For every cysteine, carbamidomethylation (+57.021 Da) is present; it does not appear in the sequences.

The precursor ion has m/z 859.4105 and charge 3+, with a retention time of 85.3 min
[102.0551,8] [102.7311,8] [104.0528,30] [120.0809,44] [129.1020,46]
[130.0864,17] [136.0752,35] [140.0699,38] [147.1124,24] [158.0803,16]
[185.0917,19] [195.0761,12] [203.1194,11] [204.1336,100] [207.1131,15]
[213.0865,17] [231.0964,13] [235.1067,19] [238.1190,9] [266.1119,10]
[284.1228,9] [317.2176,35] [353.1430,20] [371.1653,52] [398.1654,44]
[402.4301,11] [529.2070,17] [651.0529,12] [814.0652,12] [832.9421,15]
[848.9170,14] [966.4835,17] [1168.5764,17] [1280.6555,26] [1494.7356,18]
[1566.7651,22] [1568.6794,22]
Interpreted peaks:
147.1124 → y(1) +K
204.1336 → y(2) +G
317.2176 → y(3) +I
1280.6555 → y(11)
1494.7356 → y(13) +DV
848.9170 → y(15)^2 +MA
231.0964 → b(2) +ET
129.1020 → y(1)-H2O
130.0864 → y(1)-NH3
213.0865 → b(2)-H2O
284.1228 → b(3)-H2O
398.1654 → b(4)-H2O
529.2070 → b(5)-H2O
102.0551 → a(1)
207.1131 → internal SF-CO
235.1067 → internal SF
104.0528 → Imm-M
120.0809 → Imm-F
136.0752 → Imm-Y
Ranking: {"ETANMVSFMADVIGIRDDMYIGK": 0.90}
Mods: none
Chemical formula: C111H178N28O36S3
Theoretical neutral mass: 2575.2121 Da
Precursor error: -0.9 ppm
Share of listed intensity explained: 62%
Bond coverage: 7 of 22
Order not fixed by the main ion series: E1-T2, A3-F8, M9-A10, D11-V12, I13-Y20

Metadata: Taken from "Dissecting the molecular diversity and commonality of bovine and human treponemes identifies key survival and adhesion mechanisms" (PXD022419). Sample conditions: material: cell pellet. Enzyme: trypsin. The data come from Q Exactive.